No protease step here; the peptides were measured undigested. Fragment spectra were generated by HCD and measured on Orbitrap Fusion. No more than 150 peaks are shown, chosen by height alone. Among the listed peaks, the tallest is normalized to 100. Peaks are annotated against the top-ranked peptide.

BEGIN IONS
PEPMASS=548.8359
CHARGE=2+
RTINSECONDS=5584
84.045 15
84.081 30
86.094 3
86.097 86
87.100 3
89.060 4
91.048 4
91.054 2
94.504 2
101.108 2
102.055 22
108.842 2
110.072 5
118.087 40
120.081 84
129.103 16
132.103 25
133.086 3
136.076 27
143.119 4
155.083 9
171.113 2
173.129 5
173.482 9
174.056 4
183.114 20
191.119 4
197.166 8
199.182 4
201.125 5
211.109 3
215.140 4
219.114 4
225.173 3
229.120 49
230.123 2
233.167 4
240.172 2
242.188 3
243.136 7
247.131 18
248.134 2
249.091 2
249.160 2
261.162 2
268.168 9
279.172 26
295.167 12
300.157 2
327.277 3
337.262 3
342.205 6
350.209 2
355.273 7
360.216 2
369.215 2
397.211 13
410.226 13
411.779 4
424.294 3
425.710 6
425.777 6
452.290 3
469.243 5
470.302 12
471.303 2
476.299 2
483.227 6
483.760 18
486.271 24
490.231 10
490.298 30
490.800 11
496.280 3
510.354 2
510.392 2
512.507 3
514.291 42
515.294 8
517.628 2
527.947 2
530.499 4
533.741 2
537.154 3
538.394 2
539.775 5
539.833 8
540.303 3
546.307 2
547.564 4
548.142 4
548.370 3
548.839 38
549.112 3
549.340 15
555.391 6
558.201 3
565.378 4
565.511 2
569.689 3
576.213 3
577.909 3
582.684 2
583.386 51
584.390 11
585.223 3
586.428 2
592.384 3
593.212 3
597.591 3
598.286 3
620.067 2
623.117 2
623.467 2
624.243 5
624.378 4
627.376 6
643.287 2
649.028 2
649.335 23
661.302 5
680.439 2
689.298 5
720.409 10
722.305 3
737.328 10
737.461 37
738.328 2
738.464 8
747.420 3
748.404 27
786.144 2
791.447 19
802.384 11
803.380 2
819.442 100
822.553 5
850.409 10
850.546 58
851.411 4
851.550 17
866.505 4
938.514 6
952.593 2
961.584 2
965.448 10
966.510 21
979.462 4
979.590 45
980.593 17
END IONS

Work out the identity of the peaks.
y1 118.087 | y2 247.131 | y3 360.216 | y5 514.291 | y6 627.376 | b2 242.188 | b3 355.273 | b4 470.302 | b5 583.386 | b6 680.439 | b7 737.461 | b8 850.546 | b8 2+ 425.777 | b9 979.590 | b9 2+ 490.298 | y2-H2O 229.120 | y3-H2O 342.205 | y5-H2O 496.280 | b3-H2O 337.262 | b4-H2O 452.290 | b5-H2O 565.378 | b9-H2O 961.584 | a1 101.108 | a3 327.277 | a5 555.391 | a8 822.553 | parent-H2O 2+ 539.833 | parent 2+ 548.839 | internal IPG 268.168 | internal GLE 300.157 | internal PGLE 397.211 | imm(E-H2O) 84.045 | imm(K-NH3) 84.081 | imm(L/I) 86.097 | imm(E) 102.055 | imm(L/I) isotope 87.100 | y2-H2O isotope 230.123 | y2 isotope 248.134 | b4 isotope 471.303 | b9 2+ isotope 490.800 | y5 isotope 515.294 | parent 2+ isotope 549.340 | b5 isotope 584.390 | b7 isotope 738.464 | b8 isotope 851.550 | b9 isotope 980.593

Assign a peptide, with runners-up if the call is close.
  KLLDIPGLEV (prob. 0.99)
Looks chimeric with: RLTDYVAFL [z=2] - y1 132.103 | y2 279.172 | y3 350.209 | b4 486.271 | b5 649.335 | b6 748.404 | b7 819.442 | b8 966.510